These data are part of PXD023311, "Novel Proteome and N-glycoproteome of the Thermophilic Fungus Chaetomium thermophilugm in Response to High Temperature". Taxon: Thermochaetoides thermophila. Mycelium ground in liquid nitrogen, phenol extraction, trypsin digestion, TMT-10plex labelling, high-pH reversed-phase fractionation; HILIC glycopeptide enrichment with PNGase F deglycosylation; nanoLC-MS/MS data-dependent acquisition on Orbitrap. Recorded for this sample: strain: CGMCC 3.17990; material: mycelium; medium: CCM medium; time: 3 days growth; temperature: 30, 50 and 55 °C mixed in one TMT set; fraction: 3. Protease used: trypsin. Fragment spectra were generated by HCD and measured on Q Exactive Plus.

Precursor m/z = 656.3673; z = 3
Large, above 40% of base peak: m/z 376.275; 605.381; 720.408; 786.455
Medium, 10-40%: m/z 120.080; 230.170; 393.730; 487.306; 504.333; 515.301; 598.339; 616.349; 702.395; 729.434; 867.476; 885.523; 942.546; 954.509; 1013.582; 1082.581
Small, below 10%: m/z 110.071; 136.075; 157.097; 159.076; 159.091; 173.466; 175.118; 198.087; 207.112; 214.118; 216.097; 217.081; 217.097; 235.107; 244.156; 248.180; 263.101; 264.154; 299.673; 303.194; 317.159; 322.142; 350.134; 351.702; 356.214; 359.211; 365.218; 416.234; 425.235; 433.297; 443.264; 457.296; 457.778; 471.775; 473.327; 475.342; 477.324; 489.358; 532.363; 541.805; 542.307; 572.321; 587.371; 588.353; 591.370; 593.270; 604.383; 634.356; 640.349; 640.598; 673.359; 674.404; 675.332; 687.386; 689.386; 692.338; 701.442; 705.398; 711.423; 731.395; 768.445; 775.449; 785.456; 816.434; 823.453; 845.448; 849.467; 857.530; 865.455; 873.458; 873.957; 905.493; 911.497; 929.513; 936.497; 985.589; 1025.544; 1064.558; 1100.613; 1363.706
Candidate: (+229.16)-EGVTLGVGASFDTQK(+229.16) [near certain, 99%]
Formula: C81[13C]8H145N19[15N]2O28; Share of listed intensity explained: 80%; Backbone bonds with an ion: 14 of 14; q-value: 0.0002; Source protein: Mitochondrial outer membrane protein porin (CTHT_0063120, G0SEB1); Position in protein: 253-267; Protein's organism: Chaetomium thermophilum
Ion assignments:
786.455	b6
720.408	y4
376.275	y1
605.381	y3
616.349	b4
504.333	y2
885.523	b7
867.476	y5
954.509	y6
729.434	b5
120.080	Imm-F
942.546	b8
230.170	tag ion
515.301	b3
1013.582	b9
598.339	b4-H2O
487.306	a3
702.395	y4-H2O
207.112	internal SF-CO
1100.613	b10
857.530	a7
350.134	internal SFD
936.497	y6-H2O
216.097	internal GAS
711.423	b5-H2O
1025.544	y7
235.107	internal SF
701.442	a5
849.467	y5-H2O
157.097	internal GV
214.118	internal GVG
1064.558	y8-H2O
351.702	y4-H2O++
217.081	internal DT
588.353	y3-NH3
263.101	internal FD
768.445	b6-H2O
416.234	b2
359.211	b1
198.087	internal GAS-H2O
425.235	y5-H2O++
303.194	y3++
244.156	y2-NH3++
985.589	a9
159.076	internal AS
587.371	y3-H2O
217.097	internal SF-H2O